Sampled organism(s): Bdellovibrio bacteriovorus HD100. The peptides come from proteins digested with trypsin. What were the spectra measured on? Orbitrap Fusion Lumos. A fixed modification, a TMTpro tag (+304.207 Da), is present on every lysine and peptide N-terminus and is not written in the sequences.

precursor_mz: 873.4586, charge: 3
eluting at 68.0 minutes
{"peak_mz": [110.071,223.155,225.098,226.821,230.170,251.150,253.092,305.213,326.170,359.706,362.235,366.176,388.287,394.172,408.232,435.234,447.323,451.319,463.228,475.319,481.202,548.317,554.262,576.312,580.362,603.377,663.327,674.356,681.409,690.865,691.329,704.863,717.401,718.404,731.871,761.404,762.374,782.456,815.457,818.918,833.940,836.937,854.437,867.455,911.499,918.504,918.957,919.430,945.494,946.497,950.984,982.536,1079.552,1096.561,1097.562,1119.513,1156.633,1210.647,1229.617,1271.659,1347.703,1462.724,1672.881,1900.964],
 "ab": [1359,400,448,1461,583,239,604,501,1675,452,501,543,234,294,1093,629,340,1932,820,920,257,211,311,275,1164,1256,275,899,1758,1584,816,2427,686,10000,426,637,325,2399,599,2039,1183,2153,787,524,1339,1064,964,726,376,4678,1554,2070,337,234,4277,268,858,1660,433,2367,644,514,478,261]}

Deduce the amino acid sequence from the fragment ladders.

A neutral mass of 2617.354 Da follows from the precursor at m/z 873.4586 with charge 3+.

y series | from C-terminus | start H2O + H+ (19.018):
y1 451.319: +432.301 = K(+304.21)
y2 580.362: +129.043 = E
y3 681.409: +101.047 = T
y4 782.456: +101.047 = T
y5 911.499: +129.043 = E
y6 982.536: +71.037 = A
y7 1097.562: +115.026 = D
y8 1210.647: +113.085 = L/I
y9 1347.703: +137.056 = H
y10 1462.724: +115.021 = D
y 1672.881: +210.157 = an unread stretch
y 1900.964: +228.083 = a gap that could be M + P, or N + N
Step from the last y ion to MH+: 717.40 = an unread stretch

b series, read from the N-terminus, beginning at a proton (1.007):
b1 362.235: +361.228 = G with the terminal +304.21
b2 475.319: +113.084 = L/I
b3 603.377: +128.058 = Q
b4 718.404: +115.027 = D
b5 815.457: +97.053 = P
b6 946.497: +131.040 = M
b8 1156.633: +210.136 = a gap that could be L/I + P
b9 1271.659: +115.026 = D

These steps get as far as GLQDPM[210.136]DHLDAETTEK, leaving the gaps open. L is written for L/I.

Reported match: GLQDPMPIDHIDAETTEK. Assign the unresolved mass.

PI accounts for the 210.136 gap (calc. 210.137).
Its calculated mass is 2617.355 Da, and the precursor gives 2617.354.

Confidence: firm
Peak labels:
mz,ion
451.319,y1
580.362,y2
681.409,y3
782.456,y4
911.499,y5
982.536,y6
1097.562,y7
1210.647,y8
1347.703,y9
674.356,y9²⁺
1462.724,y10
731.871,y10²⁺
1672.881,y12
836.937,y12²⁺
1900.964,y14
950.984,y14²⁺
362.235,b1
475.319,b2
603.377,b3
718.404,b4
815.457,b5
946.497,b6
1156.633,b8
1271.659,b9
704.863,b10²⁺
761.404,b11²⁺
818.918,b12²⁺
854.437,b13²⁺
918.957,b14²⁺
1079.552,y7-H2O
447.323,a2
918.504,a6
867.455,parent-H2O³⁺
223.155,internal-HI-CO
225.098,internal-DH-CO
251.150,internal-HI
253.092,internal-DH
326.170,internal-PID
366.176,internal-IDH
463.228,internal-PIDH
481.202,internal-DHID
554.262,internal-PMPID
576.312,internal-PIDHI
110.071,H immonium
305.213,tag ion